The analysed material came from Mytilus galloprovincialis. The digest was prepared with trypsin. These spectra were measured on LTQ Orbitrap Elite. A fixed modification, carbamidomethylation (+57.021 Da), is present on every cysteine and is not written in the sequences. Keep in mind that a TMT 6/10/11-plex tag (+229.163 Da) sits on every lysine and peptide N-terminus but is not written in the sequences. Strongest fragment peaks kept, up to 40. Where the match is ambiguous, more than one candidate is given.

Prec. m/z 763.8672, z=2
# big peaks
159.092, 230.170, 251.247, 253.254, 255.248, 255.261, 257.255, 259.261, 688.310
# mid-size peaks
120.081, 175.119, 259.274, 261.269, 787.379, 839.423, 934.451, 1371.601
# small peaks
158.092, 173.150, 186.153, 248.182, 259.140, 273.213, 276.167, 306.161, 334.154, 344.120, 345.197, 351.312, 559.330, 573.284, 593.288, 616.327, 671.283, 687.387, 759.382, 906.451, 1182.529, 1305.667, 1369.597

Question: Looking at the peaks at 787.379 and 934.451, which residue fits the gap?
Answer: With a residue mass of 147.068, phenylalanine (F) matches the gap of 147.072.

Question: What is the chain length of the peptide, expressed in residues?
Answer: Its length is 10 residues.

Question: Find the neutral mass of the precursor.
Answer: With 1.00728 as the proton mass, (m/z − 1.00728) × 2 = 1525.720 Da.

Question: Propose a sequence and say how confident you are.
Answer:
#1 DNNDVFWMTR: 99%

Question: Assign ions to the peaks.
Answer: {"175.119": "y(1)", "276.167": "y(2)", "593.288": "y(4)", "839.423": "y(6)", "1182.529": "y(9)", "345.197": "b(1)", "573.284": "b(3)", "688.310": "b(4)", "787.379": "b(5)", "934.451": "b(6)", "158.092": "y(1)-NH3", "259.140": "y(2)-NH3", "671.283": "b(4)-NH3", "759.382": "a(5)", "906.451": "a(6)", "344.120": "int NND", "120.081": "imm(F)", "159.092": "imm(W)", "230.170": "tag ion"}

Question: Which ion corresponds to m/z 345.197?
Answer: m/z 345.197 is due to b(1), that is, the first residue (D), charge 1+.

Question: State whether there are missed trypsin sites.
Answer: None.

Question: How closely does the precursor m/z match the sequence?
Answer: The error is +0.8 ppm relative to the theoretical m/z of 763.8666.

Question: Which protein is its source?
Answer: Solute carrier family 3 (Neutral and basic amino acid transporter), member 1 (MGAL_10B091771, A0A8B6HKA7), residues 583 to 592.